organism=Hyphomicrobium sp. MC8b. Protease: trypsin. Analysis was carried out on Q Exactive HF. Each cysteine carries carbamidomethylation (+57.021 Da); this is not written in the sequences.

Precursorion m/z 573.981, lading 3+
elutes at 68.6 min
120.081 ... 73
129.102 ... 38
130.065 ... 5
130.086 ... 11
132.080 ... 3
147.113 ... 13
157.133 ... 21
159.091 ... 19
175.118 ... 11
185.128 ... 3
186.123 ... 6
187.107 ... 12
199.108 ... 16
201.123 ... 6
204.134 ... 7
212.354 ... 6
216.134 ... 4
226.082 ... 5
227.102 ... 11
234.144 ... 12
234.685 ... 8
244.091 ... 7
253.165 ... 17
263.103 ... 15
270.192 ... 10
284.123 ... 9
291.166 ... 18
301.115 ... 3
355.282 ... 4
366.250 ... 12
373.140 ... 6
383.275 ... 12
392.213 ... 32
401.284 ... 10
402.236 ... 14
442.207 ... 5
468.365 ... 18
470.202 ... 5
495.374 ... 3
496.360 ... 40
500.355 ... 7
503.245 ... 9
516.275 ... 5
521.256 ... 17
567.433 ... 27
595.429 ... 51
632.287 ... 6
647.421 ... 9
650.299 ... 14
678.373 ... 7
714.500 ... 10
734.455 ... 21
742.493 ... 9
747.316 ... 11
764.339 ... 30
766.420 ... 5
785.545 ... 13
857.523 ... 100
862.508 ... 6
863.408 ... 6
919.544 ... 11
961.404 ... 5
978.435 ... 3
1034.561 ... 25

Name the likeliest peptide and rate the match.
{"LRLIVFDVNEETGSK": 0.99}

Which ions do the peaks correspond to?
immonium F 120.081, y1-H2O 129.102, y1-NH3 130.086, y1 147.113, y2-H2O 216.134, int(NE-H2O) 226.082, y2 234.144, int(NE) 244.091, b2-NH3 253.165, int(FD) 263.103, b2 270.192, y3 291.166, a3 355.282, b3-NH3 366.250, b3 383.275, y4 392.213, a4 468.365, b4 496.360, y5-H2O 503.245, y5 521.256, a5 567.433, b5 595.429, y6-H2O 632.287, y6 650.299, a6 714.500, b6 742.493, y7-NH3 747.316, y7 764.339, b7 857.523, y8 863.408, y9-NH3 961.404, y9 978.435

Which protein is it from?
DNA-directed RNA polymerase subunit beta (rpoB, A0A1I7NCW8, Hyphomicrobium facile), residues 105 to 119; the same sequence is also encoded elsewhere (other genes: 1).